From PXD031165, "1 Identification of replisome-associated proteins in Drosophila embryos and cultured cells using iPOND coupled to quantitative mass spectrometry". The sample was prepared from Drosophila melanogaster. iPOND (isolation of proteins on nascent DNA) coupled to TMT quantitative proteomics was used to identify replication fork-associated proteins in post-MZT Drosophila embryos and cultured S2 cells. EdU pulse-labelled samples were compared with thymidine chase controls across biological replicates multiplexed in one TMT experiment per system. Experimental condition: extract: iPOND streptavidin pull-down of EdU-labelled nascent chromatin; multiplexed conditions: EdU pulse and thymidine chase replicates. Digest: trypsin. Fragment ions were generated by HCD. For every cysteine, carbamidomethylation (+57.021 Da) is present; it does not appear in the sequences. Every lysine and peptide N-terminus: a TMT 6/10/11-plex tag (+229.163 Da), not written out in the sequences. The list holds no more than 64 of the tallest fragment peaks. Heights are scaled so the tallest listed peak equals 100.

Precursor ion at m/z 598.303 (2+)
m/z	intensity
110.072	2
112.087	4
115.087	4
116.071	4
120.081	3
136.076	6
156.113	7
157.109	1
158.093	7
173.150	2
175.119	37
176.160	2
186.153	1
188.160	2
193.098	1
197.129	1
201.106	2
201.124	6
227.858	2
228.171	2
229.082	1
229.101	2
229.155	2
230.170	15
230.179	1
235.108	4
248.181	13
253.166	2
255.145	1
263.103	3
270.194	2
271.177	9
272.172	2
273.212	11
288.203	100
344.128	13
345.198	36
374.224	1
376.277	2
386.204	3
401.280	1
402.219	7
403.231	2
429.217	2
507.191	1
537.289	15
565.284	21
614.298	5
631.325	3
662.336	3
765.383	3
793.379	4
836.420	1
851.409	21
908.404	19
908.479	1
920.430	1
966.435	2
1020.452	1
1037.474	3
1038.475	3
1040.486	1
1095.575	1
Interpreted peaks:
175.119	y1
288.203	y2
403.231	y3
631.325	y5
851.409	y7
345.198	b1
402.219	b2
565.284	b3
662.336	b4
793.379	b5
908.404	b6
157.109	y1-H2O
158.093	y1-NH3
270.194	y2-H2O
271.177	y2-NH3
386.204	y3-NH3
614.298	y5-NH3
374.224	a2
537.289	a3
765.383	a5
201.106	internal-PM-CO
229.101	internal-PM
344.128	internal-PMD
507.191	internal-YPMD
112.087	R-NH3 immonium
136.076	Y immonium
230.170	intact tag
Interpretation: N(deam)GYPMDIR 0.99
Modifications: deamidation on N1
Molecular formula: C49[13C]4H83N12[15N]O16S
Monoisotopic mass: 1194.5906 Da
Matched intensity: 77%
Bond coverage: 7 of 7
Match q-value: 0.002
From protein: Aconitate hydratase, mitochondrial (mAcon1, Q9VIE8)
Organism: Drosophila melanogaster
Measured neutral mass: 1194.591 Da